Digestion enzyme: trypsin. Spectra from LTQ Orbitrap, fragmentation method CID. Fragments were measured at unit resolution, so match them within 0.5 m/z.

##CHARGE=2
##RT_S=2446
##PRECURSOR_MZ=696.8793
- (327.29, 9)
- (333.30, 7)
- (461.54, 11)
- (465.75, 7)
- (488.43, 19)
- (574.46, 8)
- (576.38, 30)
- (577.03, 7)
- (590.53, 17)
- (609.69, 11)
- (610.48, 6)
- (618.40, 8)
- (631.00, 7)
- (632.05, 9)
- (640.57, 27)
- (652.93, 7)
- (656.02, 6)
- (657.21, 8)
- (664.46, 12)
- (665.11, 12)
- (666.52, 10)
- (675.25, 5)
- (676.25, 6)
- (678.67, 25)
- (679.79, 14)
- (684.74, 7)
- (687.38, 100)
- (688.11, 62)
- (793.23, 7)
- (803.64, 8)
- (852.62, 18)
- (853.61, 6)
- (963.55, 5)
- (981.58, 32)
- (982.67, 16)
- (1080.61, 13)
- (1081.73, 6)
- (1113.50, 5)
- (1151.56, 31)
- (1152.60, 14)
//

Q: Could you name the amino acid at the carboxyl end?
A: R, that is, arginine.

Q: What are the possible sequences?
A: IKAVEFDEKTGR
How sure: 0.99

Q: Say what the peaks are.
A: 333.30 is y(3), 461.54 is y(4), 590.53 is y(5), 852.62 is y(7), 981.58 is y(8), 1080.61 is y(9), 1151.56 is y(10), 576.38 is y(10)++, 640.57 is y(11)++, 803.64 is b(7), 963.55 is y(8)-H2O, 687.38 is prec-H2O++, 853.61 is y(7) M+1, 982.67 is y(8) M+1, 1081.73 is y(9) M+1, 1152.60 is y(10) M+1

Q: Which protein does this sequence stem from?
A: DNA-directed RNA polymerase subunit beta' (rpoC, A0A4R0BFH4, Rhizobium leguminosarum), residues 701 to 712.